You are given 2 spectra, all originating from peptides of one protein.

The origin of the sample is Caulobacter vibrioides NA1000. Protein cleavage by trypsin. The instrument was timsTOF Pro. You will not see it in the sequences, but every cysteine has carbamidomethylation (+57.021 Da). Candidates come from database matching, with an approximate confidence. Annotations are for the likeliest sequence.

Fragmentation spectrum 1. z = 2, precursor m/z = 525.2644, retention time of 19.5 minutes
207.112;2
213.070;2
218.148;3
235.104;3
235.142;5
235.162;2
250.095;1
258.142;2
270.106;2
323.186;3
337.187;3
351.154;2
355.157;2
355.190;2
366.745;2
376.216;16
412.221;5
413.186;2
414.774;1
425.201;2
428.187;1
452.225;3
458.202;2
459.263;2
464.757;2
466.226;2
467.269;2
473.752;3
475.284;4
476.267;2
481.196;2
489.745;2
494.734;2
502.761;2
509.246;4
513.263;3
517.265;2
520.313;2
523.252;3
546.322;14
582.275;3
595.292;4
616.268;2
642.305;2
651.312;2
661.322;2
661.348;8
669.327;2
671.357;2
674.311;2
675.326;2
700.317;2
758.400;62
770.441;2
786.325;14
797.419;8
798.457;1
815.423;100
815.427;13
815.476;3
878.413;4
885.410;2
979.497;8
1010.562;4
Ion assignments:
ion	m/z
y2 +AK	218.148
y4 +SA	376.216
y5 +V	475.284
y6 +A	546.322
y7 +D	661.348
y8 +P	758.400
y9 +G	815.427
y10^2 +Y	489.745
b2 +AY	235.104
b7	674.311
b10-18	885.410
a2	207.112
int. AVS	258.142
int. GPD	270.106
Proposed sequence: AYGPDAVSAAK (0.99)

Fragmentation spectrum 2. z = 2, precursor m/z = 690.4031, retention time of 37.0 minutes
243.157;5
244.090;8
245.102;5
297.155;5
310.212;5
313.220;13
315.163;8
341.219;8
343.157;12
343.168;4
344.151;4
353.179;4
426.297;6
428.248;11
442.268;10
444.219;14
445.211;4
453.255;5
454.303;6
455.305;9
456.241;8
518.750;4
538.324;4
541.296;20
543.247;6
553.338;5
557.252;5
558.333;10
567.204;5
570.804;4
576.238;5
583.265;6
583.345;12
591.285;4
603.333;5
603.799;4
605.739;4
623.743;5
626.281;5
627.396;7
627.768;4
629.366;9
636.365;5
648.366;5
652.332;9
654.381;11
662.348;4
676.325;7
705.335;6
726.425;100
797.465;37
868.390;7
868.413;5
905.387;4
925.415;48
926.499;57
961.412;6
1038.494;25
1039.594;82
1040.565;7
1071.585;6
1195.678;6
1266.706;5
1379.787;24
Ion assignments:
ion	m/z
y5	558.333
y6 +A	629.366
y7 +P	726.425
y8 +A	797.465
y9 +Q[+0.9840]	926.499
y10 +L	1039.594
y12 +GV	1195.678
y13 +A	1266.706
b4	341.219
b5 +L	454.303
b6 +Q[+0.9840]	583.345
b7 +A	654.381
b7-18	636.365
Proposed sequence: IAGVLQ[+0.9840]APAAQLAR (0.99)

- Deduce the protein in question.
  Large ribosomal subunit protein uL10 (rplJ, B8GZW1).

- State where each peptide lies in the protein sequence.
  AYGPDAVSAAK (81-91), IAGVLQAPAAQLAR (148-161).

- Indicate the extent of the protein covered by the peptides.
  In residues: 25 of 172, or 15%.